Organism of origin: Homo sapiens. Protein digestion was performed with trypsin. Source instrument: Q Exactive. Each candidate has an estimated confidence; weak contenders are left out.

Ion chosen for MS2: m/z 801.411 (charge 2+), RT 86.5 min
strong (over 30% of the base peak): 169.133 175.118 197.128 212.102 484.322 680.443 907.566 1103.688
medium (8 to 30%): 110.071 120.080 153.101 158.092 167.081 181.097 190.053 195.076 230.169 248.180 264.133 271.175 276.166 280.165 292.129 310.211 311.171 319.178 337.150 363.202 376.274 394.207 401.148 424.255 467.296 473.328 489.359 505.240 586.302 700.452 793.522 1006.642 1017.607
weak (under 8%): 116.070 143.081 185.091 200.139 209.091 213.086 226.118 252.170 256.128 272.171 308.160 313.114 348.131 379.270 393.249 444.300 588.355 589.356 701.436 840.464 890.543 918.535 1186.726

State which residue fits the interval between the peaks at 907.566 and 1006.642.
The residue matching the gap of 99.076 is valine (V), residue mass 99.068.

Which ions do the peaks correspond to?
175.12 = y1+ +R | 484.32 = y4+ +PVL | 680.44 = y6+ +PV | 793.52 = y7+ +I | 907.57 = y8+ +N | 1006.64 = y9+ +V | 1103.69 = y10+ +P | 190.05 = b1+ +(+42.01)-M(+15.99) | 158.09 = y1-NH3+ | 271.18 = y2-NH3+ | 467.30 = y4-NH3+ | 890.54 = y8-NH3+ | 1186.73 = y11-H3PO4+ | 401.15 = b3-H3PO4+ | 169.13 = PV-CO internal | 197.13 = PV internal | 310.21 = IPV internal | 311.17 = PVN internal | 393.25 = PVPV internal | 424.26 = PVNI internal

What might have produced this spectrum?
(+42.01)-M(+15.99)QT(+79.97)PVNIPVPVLR
Conf.: firm, 99%
Lower-ranked matches: none

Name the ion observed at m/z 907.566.
m/z 907.566 = y8+; the last 8 residues (NIPVPVLR), charge 1+.

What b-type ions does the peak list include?
b1.

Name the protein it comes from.
Gem-associated protein 7 (GEMIN7, Q9H840), residues 1 to 13.

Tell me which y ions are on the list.
y1, y4, y6, y7, y8, y9 and y10.